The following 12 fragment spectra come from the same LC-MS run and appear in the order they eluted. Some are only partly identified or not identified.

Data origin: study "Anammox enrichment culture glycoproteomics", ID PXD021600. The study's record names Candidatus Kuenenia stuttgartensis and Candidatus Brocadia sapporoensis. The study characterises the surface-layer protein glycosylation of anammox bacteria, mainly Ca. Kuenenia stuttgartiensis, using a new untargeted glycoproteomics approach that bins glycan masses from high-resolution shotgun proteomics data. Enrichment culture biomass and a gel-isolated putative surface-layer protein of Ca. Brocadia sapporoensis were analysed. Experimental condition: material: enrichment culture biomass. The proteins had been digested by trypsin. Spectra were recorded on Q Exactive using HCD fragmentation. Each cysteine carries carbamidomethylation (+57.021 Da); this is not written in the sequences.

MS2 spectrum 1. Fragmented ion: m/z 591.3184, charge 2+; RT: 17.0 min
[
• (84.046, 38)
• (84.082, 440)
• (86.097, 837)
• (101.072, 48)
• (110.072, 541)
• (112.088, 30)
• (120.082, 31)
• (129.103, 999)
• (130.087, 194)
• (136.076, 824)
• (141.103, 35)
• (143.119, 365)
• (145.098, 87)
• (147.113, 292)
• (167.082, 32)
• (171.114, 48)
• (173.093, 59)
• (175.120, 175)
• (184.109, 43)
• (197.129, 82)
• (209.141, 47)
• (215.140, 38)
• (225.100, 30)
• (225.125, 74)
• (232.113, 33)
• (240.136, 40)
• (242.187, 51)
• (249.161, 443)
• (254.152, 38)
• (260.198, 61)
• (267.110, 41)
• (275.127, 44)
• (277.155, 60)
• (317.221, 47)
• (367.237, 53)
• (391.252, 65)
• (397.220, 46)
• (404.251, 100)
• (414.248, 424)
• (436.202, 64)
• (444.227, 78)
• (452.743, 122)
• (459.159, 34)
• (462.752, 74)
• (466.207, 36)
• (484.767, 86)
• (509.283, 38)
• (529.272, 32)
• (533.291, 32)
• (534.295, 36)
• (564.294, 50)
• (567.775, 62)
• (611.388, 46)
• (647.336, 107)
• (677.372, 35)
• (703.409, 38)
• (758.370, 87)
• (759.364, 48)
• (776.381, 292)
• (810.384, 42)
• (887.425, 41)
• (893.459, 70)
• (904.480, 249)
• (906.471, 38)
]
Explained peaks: y1-H2O = 129.103, imm L/I = 86.097, imm Y = 136.076, a2 = 249.161, imm K-NH3 = 84.082, internal GL-CO = 143.119, y1 = 147.113, y7 = 776.381, y8 = 904.480, y1-NH3 = 130.087, y8^2 = 452.743, y6 = 647.336, y4 = 404.251, y7-H2O = 758.370, y8-NH3^2 = 444.227, y2 = 260.198, b2 = 277.155, y2-H2O = 242.187, b6-H2O = 759.364, internal GL = 171.114, y3 = 317.221, y9^2 = 509.283, imm E-H2O = 84.046, b4 = 534.295, y5 = 533.291
Top candidate: YLKENESGLK with an M+1 precursor [99%]
Cleavages seen: 9 of 9
Protein match: Putative succinyl-diaminopimelate desuccinylase (dapE, Q1Q1P1)
Measured neutral mass: 1180.622 Da (M+1 peak)

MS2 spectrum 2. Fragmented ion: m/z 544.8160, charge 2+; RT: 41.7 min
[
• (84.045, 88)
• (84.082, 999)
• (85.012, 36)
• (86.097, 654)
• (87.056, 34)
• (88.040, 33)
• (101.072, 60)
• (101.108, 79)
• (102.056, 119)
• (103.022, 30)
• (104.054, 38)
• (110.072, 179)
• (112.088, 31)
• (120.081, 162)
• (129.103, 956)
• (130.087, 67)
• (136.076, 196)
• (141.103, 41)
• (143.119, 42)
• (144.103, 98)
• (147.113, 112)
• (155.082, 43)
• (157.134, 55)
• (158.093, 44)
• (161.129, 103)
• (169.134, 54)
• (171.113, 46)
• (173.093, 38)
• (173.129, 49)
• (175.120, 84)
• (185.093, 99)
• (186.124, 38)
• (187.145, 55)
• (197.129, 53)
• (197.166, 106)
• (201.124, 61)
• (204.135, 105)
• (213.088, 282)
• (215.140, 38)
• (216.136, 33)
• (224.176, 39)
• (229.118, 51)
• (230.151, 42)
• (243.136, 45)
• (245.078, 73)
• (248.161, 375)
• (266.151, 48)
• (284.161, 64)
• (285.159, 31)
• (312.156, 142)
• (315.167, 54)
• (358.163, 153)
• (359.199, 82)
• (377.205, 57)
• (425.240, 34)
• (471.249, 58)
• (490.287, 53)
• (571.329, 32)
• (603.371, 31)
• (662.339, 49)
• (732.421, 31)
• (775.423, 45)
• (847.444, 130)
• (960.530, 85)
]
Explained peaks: imm K-NH3 = 84.082, imm L/I = 86.097, y2 = 248.161, internal LDE = 358.163, y7 = 847.444, imm E = 102.056, y1 = 161.129, y1-NH3 = 144.103, imm E-H2O = 84.045, y8 = 960.530, a1 = 101.108, internal LDEL = 471.249, y3 = 377.205, y4 = 490.287, y2-H2O = 230.151, y1-H2O = 143.119, b2-H2O = 224.176, imm D = 88.040, y6 = 732.421, y5 = 603.371
Top candidate: KLDELLESK[Methyl] [70%] / other [30%]
Measured neutral mass: 1087.617 Da

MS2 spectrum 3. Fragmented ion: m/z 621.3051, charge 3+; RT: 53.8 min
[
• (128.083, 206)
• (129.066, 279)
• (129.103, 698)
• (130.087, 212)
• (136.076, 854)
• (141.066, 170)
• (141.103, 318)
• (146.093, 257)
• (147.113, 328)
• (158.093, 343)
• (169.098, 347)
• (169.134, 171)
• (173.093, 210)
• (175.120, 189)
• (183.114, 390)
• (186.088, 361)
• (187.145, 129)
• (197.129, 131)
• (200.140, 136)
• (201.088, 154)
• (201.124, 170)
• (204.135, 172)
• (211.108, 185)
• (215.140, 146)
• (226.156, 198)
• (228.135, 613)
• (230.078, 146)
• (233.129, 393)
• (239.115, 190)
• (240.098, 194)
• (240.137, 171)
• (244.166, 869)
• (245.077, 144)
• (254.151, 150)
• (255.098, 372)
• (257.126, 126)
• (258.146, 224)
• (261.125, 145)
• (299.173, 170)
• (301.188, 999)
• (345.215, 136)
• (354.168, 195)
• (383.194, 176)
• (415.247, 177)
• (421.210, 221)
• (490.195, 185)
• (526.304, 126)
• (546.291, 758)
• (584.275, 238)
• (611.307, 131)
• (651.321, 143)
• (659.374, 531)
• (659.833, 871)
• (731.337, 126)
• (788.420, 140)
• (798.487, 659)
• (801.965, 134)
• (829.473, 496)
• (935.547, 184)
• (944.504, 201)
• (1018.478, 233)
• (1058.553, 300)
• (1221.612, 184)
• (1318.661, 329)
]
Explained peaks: y3 = 301.188, y11^2 = 659.833, imm Y = 136.076, y1-H2O = 129.103, b2 = 228.135, y7 = 829.473, y11 = 1318.661, y1 = 147.113, y1-NH3 = 130.087, y8 = 944.504, b2-NH3 = 211.108, internal DPYN = 490.195, y10 = 1221.612, y2 = 204.135, b3 = 299.173, y11-NH3^2 = 651.321, a2 = 200.140, y10^2 = 611.307, y5 = 526.304
Top candidate: INAEDPYNDFRPQPGK with an M+1 precursor [99%]
Cleavages seen: 10 of 15
Protein match: Biotin carboxylase (accC, Q1Q0S1)
Measured neutral mass: 1860.893 Da (M+1 peak)

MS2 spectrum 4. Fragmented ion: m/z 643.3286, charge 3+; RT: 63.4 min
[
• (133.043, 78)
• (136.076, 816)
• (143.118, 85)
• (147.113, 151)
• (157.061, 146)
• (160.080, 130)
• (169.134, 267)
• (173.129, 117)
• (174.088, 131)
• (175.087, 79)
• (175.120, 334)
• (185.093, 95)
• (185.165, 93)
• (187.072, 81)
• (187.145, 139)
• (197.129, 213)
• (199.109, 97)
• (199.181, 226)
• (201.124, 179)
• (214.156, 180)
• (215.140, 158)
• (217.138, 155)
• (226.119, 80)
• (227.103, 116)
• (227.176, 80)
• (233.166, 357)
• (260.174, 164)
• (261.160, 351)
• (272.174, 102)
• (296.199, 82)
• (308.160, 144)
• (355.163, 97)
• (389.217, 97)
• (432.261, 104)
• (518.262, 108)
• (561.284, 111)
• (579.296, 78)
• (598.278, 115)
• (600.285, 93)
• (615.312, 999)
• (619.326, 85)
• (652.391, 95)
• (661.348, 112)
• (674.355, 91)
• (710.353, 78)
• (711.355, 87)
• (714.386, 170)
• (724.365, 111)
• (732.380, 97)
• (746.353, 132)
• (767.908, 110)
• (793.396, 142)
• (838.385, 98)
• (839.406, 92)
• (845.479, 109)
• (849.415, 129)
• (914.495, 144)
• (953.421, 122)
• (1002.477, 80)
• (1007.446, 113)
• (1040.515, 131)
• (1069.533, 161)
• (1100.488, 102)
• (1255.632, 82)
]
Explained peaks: y5 = 615.312, imm Y = 136.076, y1 = 175.120, a2 = 199.181, b10 = 1069.533, y5^2 = 308.160, y6 = 746.353, y4 = 518.262, y3 = 389.217, b2 = 227.176
Top candidate: IIAYHVEEGGIMPEE[Methyl]AR [25%] / other [75%]
Measured neutral mass: 1926.964 Da

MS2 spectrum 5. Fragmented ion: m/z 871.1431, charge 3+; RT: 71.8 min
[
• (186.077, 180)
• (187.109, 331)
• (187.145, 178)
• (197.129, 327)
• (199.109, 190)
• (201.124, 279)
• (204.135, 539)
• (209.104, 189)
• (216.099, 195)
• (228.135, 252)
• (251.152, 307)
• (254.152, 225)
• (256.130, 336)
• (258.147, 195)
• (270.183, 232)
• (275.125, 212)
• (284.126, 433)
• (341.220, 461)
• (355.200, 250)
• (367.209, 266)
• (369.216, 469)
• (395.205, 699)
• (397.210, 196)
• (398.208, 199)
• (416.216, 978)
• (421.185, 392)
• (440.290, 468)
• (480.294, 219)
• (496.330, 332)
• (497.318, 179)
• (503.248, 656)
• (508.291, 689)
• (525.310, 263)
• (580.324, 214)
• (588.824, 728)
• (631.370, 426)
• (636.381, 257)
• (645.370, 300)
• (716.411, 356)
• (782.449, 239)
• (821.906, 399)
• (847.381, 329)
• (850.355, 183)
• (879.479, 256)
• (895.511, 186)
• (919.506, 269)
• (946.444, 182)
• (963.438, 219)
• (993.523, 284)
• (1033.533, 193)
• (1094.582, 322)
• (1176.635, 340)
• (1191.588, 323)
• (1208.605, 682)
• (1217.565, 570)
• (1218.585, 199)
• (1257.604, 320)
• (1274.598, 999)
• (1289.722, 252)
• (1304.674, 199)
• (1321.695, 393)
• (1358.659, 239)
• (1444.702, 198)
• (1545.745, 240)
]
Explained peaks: b12^2 = 588.824, b4 = 395.205, b5 = 508.291, y10 = 1208.605, internal IIN = 341.220, internal PGE = 284.126, y11 = 1321.695, y6 = 716.411, b12 = 1176.635, y4 = 496.330, b2 = 187.109, y10-NH3 = 1191.588, y9 = 1094.582, b13^2 = 645.370, y8 = 993.523, b9 = 919.506, a4 = 367.209, b6 = 636.381, y7 = 879.479, b13 = 1289.722, a5 = 480.294, y11-NH3 = 1304.674, internal PGEL = 397.210, b3 = 258.147
Top candidate: SVAHLKPGELSGIINTNYGYHIVK with an M+1 precursor [99%]
Cleavages seen: 14 of 23
Protein match: Peptidyl-prolyl cis-trans isomerase ppiD (psrA, Q1Q5X6)
Measured neutral mass: 2610.407 Da (M+1 peak)

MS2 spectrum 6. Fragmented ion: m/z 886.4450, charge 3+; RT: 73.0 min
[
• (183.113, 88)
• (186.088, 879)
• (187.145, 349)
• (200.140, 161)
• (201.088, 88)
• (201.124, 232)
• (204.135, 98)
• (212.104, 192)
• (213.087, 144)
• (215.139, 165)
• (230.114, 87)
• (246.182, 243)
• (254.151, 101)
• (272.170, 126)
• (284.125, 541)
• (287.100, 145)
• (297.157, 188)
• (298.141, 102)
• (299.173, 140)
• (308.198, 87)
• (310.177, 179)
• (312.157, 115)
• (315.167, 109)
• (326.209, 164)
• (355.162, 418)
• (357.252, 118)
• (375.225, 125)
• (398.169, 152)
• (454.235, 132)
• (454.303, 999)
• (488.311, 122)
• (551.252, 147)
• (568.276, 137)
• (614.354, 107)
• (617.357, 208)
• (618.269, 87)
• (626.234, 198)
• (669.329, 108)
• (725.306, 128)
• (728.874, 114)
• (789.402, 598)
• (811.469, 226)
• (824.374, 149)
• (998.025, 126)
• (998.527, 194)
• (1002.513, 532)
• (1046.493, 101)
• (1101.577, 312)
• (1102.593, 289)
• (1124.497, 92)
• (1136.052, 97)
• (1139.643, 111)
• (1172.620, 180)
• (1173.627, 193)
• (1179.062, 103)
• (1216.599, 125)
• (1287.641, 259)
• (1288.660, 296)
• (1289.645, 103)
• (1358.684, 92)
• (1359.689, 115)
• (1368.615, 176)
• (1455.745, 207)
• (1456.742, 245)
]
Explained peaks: y4 = 454.303, b2 = 186.088, y9 = 811.469, y20^2 M+1 = 998.527, internal AAS-H2O = 212.104, internal NLS-H2O = 297.157, b3 = 299.173, y20^2 = 998.025, y3 = 357.252, internal PDV = 312.157, y12 = 1139.643, internal NLS = 315.167, y23^2 = 1179.062, internal PPI = 308.198, internal AAS = 230.114
Top candidate: ANLSDCPDVSEEAKNTLGAASAPPIK with an M+2 precursor [90%]
Cleavages seen: 7 of 25
Measured neutral mass: 2656.313 Da (M+2 peak)

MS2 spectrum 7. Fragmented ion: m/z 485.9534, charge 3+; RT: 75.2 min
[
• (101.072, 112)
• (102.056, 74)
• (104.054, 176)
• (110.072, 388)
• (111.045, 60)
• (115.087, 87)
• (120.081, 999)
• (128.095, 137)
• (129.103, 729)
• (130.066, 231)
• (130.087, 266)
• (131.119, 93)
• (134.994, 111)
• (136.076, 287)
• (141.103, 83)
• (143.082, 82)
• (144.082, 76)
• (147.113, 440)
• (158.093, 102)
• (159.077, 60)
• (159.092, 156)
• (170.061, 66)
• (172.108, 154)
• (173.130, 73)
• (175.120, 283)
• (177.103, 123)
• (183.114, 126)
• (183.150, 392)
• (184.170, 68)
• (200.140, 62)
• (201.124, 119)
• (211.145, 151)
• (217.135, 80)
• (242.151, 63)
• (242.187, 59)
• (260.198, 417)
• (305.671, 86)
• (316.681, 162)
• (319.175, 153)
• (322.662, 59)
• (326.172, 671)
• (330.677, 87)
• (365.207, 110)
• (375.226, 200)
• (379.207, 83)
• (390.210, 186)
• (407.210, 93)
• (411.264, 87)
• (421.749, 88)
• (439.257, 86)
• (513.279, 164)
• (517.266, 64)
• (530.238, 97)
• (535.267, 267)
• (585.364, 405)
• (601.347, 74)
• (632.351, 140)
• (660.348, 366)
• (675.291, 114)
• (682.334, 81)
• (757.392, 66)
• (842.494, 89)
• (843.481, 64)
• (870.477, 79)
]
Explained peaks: imm F = 120.081, y1-H2O = 129.103, internal PID = 326.172, y1 = 147.113, y2 = 260.198, y5 = 585.364, b5 = 660.348, y1-NH3 = 130.087, y3 = 375.226, b4 = 513.279, a5 = 632.351, imm Q = 101.072, a7 = 842.494, b5^2 = 330.677, internal IPID = 439.257, b6^2 = 379.207, b7 = 870.477, b6 = 757.392, b2 = 242.151, y2-H2O = 242.187
Top candidate: LQDRFPIPIDLK with an M+1 precursor [99%]
Cleavages seen: 8 of 11
Measured neutral mass: 1454.838 Da (M+1 peak)

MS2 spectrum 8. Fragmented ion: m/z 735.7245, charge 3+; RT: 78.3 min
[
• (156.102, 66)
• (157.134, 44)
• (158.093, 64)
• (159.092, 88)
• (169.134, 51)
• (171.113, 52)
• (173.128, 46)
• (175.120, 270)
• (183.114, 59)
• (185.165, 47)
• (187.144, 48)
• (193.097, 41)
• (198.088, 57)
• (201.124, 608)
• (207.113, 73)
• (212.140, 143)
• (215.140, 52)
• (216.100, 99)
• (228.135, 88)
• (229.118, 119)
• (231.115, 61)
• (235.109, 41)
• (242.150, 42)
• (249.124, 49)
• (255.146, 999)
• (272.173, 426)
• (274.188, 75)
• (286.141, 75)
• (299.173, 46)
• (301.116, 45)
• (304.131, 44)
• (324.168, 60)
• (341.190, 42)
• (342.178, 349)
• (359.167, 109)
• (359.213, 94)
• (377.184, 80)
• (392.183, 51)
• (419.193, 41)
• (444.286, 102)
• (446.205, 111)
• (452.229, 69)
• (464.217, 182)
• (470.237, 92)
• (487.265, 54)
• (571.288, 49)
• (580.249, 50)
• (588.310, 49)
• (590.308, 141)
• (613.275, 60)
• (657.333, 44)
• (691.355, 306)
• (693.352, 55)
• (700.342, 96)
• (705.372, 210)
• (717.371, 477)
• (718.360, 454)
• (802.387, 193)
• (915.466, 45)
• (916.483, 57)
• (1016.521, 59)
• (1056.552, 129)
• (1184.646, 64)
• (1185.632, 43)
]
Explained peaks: a2 = 201.124, y9 = 1056.552, b2 = 229.118, y4 = 444.286, b3 = 286.141, y10 = 1184.646
Top candidate: DIGMDYLVIKPYSQHPLSK with an M+1 precursor [60%] / other [40%]
Measured neutral mass: 2204.152 Da (M+1 peak)

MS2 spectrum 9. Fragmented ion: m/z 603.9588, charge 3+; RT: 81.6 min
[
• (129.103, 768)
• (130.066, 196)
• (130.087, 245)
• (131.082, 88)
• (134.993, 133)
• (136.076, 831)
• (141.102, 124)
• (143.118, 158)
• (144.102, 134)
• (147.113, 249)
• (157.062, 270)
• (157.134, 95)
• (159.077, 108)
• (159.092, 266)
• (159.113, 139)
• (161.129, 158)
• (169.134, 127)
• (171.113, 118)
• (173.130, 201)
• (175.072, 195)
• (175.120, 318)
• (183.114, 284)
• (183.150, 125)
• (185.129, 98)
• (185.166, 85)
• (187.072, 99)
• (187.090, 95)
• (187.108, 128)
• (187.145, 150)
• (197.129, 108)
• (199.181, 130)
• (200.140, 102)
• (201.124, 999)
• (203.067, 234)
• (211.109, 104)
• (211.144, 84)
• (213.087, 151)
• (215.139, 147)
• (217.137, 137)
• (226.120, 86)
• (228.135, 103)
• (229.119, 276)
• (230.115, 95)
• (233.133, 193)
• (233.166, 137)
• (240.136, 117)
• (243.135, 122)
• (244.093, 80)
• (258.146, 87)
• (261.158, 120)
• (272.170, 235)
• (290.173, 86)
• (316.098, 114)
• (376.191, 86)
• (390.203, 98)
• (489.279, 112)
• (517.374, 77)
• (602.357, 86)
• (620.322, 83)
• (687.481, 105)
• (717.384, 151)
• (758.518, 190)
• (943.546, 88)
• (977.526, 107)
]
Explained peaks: y1-H2O = 129.103, y1 = 147.113, y1-NH3 = 130.087, b2 = 203.067, y2-NH3^2 = 130.066, a2 = 175.072, y2-H2O = 258.146
Top candidate: SDDSDLR[Methyl]ETVMASLEK [20%] / SDDSDLRE[Methyl]TVMASLEK [5%] / SDDSDLRETVMASLE[Methyl]K [5%] / other [70%]
Measured neutral mass: 1808.855 Da

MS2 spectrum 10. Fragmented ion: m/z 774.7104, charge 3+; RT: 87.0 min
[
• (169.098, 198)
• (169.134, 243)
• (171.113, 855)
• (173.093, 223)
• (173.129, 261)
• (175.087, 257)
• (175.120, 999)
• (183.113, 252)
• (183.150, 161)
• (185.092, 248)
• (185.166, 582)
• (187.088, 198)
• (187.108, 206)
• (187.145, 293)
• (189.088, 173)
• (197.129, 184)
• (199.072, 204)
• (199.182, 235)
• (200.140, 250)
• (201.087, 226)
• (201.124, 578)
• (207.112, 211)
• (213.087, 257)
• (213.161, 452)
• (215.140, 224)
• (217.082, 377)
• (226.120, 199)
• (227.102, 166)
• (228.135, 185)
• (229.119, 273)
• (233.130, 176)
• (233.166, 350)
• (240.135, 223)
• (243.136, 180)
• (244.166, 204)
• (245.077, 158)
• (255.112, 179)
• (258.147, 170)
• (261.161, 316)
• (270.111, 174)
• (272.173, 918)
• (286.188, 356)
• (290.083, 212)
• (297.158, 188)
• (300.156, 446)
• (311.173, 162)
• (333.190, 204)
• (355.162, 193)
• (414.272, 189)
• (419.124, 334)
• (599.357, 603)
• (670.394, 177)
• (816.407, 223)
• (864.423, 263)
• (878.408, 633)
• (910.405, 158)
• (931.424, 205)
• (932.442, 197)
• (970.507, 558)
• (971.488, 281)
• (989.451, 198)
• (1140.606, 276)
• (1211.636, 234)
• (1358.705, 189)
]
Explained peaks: b2 = 171.113, y9 = 970.507, b3 = 300.156, y11 = 1140.606, y12 = 1211.636, y4-NH3^2 = 215.140, y13 = 1358.705, y6 = 670.394
Top candidate: VAEMCEEIFAGIGQDSHSVIK with an M+2 precursor [90%]
Cleavages seen: 7 of 20
Protein match: GTP cyclohydrolase 1 (gch, Q1PYF3)
Measured neutral mass: 2321.109 Da (M+2 peak)

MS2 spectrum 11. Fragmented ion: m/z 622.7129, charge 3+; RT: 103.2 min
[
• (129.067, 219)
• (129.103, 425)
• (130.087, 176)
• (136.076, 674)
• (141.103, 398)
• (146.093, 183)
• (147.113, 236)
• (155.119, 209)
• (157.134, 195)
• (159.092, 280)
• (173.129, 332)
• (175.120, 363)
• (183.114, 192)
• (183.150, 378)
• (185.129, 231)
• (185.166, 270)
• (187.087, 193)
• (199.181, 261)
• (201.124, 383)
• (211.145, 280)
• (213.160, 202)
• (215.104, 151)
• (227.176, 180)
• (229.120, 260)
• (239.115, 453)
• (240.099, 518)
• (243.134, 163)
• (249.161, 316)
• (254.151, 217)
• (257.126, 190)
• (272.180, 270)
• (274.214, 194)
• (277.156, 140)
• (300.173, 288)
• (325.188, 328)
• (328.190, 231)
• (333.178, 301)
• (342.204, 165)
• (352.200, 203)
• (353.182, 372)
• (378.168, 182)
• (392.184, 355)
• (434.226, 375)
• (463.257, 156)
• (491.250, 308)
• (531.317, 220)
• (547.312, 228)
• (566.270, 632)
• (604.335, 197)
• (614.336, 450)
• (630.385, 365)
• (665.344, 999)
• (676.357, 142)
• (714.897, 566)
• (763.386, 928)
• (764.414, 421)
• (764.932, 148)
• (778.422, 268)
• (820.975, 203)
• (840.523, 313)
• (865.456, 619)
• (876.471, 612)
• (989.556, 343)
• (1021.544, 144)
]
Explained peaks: y1-H2O = 129.103, y6 = 630.385, y8 = 840.523, b2 = 300.173, imm W = 159.092, a2 = 272.180, y1 = 147.113, y5 = 531.317, y1-NH3 = 130.087
Top candidate: LWVTAIAIGTPIVGAE[Methyl]IK [25%] / other [75%]
Measured neutral mass: 1865.117 Da

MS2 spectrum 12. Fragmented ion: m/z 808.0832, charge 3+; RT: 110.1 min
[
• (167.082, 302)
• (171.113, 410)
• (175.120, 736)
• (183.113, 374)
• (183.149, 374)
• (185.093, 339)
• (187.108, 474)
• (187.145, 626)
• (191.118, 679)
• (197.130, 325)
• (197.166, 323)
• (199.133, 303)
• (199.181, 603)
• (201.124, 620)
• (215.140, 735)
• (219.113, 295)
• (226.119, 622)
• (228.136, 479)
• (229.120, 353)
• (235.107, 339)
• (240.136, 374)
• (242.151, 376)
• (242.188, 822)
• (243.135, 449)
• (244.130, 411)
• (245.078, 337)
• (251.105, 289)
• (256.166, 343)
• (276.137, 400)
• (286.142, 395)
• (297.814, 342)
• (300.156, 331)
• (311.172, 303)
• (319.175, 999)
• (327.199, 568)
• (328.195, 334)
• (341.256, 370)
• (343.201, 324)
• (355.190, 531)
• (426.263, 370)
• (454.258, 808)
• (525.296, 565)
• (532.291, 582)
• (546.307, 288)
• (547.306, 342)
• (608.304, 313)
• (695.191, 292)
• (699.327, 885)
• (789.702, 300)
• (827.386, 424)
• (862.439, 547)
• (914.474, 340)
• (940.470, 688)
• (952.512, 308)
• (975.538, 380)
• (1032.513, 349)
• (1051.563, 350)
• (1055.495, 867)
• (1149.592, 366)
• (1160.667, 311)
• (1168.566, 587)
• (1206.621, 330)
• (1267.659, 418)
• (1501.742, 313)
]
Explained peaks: y3 = 319.175, y6 = 699.327, y9 = 1055.495, b2 = 242.188, y1 = 175.120, y8 = 940.470, y10 = 1168.566, internal VAG = 228.136, y7 = 827.386, y11 = 1267.659, b3 = 341.256, y13 = 1501.742
Top candidate: LKVAGYSNSSFVIDLQHQDGSR with an M+1 precursor [98%]
Cleavages seen: 11 of 21
Protein match: S-layer protein (KsCSTR_09970, A0A6G7GLF5)
Measured neutral mass: 2421.228 Da (M+1 peak)